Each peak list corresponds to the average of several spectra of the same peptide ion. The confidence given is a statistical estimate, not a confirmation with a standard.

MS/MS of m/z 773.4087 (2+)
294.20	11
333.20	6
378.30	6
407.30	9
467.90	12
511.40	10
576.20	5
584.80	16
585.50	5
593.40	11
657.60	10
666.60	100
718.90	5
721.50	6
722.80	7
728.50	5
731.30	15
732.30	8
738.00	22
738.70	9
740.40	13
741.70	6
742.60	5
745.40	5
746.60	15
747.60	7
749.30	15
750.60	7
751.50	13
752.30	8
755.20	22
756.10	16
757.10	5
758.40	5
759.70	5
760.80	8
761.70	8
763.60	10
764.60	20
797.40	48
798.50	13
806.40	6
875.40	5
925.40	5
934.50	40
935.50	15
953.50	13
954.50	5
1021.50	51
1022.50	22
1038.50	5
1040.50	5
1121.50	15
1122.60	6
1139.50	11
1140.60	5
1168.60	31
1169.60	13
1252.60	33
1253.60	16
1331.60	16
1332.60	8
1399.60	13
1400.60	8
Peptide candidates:
1. TLYFSHGFSVIFK | very high, 99%
Mods: none; Formula: C77H108N16O18; Monoisotopic mass: 1544.8028 Da; Cleavages seen: 12 of 12; Protein: Probable ketol-acid reductoisomerase, mitochondrial (ilv5, P78827); Residues: 173-185
Ions assigned: y2 (294.20) | b3 (378.30) | y3 (407.30) | y8 2+ (467.90) | y9 2+ (511.40) | y10 2+ (584.80) | y5 (593.40) | y11 2+ (666.60) | y12 2+ (722.80) | b6-H2O (731.30) | y6 (740.40) | b6 (749.30) | p-H2O 2+ (764.60) | y7 (797.40) | y7 isotope (798.50) | b7 (806.40) | a8 (925.40) | y8 (934.50) | y8 isotope (935.50) | b8 (953.50) | b8 isotope (954.50) | y9 (1021.50) | y9 isotope (1022.50) | b9 (1040.50) | b10-H2O (1121.50) | b10-H2O isotope (1122.60) | b10 (1139.50) | b10 isotope (1140.60) | y10 (1168.60) | y10 isotope (1169.60) | b11 (1252.60) | b11 isotope (1253.60) | y11 (1331.60) | y11 isotope (1332.60) | b12 (1399.60) | b12 isotope (1400.60)

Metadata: Sample: Schizosaccharomyces pombe. Spectra were acquired by CID fragmentation. Expect fragment mass errors of up to 0.5 m/z.